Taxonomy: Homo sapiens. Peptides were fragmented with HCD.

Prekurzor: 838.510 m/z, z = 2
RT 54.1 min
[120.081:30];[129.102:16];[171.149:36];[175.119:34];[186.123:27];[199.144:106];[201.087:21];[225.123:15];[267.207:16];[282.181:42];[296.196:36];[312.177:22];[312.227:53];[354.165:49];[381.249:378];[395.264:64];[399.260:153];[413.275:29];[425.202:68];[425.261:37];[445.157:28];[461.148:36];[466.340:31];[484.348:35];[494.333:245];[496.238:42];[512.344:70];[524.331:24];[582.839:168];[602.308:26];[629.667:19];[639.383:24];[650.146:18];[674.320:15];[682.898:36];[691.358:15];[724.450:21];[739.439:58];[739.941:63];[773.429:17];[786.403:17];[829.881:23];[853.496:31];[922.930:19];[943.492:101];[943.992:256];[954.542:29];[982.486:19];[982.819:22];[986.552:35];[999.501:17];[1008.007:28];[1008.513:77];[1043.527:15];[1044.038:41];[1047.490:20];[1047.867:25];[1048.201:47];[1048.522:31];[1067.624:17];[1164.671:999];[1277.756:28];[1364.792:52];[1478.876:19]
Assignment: VVISIPLTETVVLHR
Confidence: 99%
Other possibilities: none found
Molecular formula: C77H134N20O21 | Calculated monoisotopic mass: 1675.0032 Da | Backbone bonds with an ion: 12 of 14 | Precursor neutral mass: 1675.005 Da | Order not fixed by the main ion series: T10-V11
What each peak is: a2 = 171.15, y1 = 175.12, b2 = 199.14, y2 = 312.18, b3 = 312.23, b4-H2O = 381.25, b4 = 399.26, int VISI = 413.28, y3 = 425.26, a5 = 484.35, b5-H2O = 494.33, b5 = 512.34, y4 = 524.33, y10++ = 582.84, y11++ = 639.38, y12++ = 682.90, y6 = 724.45, y13++ = 739.44, y13++ isotope = 739.94, y7 = 853.50, y8 = 954.54, y9 = 1067.62, y10 = 1164.67, y11 = 1277.76, y12 = 1364.79